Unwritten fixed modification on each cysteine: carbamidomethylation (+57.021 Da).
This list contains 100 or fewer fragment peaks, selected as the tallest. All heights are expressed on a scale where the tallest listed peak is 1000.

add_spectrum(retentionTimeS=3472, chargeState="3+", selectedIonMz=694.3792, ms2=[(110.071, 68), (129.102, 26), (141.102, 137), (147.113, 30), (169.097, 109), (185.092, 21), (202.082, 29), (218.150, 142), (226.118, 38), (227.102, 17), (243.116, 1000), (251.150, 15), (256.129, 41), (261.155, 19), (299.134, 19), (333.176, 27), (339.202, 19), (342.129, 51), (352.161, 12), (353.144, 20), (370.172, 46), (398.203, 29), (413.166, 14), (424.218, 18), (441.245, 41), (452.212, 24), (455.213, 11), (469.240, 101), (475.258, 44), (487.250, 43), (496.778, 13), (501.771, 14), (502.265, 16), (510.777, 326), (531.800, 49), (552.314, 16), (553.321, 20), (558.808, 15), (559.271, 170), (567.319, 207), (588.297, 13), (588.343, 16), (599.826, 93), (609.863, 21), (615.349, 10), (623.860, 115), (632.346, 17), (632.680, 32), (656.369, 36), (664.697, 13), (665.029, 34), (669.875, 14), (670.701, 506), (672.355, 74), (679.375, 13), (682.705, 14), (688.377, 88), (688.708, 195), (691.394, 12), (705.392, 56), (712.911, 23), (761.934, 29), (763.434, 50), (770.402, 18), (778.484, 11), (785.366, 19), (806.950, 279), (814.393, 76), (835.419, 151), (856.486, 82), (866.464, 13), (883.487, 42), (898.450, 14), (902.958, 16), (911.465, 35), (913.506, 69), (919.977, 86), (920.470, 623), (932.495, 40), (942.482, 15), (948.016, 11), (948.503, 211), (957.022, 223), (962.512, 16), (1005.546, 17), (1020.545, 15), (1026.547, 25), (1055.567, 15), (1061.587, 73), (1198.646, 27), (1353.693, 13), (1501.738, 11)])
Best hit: APSNVSTIIHILYLPEDAK
Conf.: firm
Error: -2.2 ppm; Explained intensity: 64%; Bonds covered: 17 of 18; Measured neutral mass: 2080.116 Da; Stretches of unproven order: P15-E16
Ion assignments:
mz,ion
110.071,imm. H
129.102,y1-H2O
141.102,a2
147.113,y1
169.097,b2
185.092,internal-PS
202.082,internal-SN
218.150,y2
227.102,internal-PE
251.150,internal-IH
256.129,b3
299.134,internal-PSN
333.176,y3
342.129,internal-PED
352.161,b4-H2O
353.144,b4-NH3
370.172,b4
398.203,internal-PSNV
413.166,internal-PEDA
441.245,a5
452.212,b5-NH3
455.213,internal-LPED
469.240,b5
501.771,b10-H2O^2
502.265,b10-NH3^2
510.777,b10^2
558.808,b11-NH3^2
559.271,y5
567.319,b11^2
599.826,y10^2
615.349,b12-NH3^2
623.860,b12^2
656.369,y11^2
670.701,y18^3
672.355,y6
688.377,prec-H2O^3
688.708,prec-NH3^3
705.392,b13^2
712.911,y12^2
761.934,b14^2
763.434,y13^2
770.402,b8
806.950,y14^2
835.419,y7
856.486,y15^2
866.464,b9-NH3
883.487,b9
913.506,y16^2
932.495,b17^2
948.016,y17-H2O^2
948.503,y8
957.022,y17^2
1005.546,y18^2
1020.545,b10
1061.587,y9
1198.646,y10

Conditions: Sample conditions: run type: standard. The spectra were recorded with HCD fragmentation. No biological sample was used; the peptides were synthesised.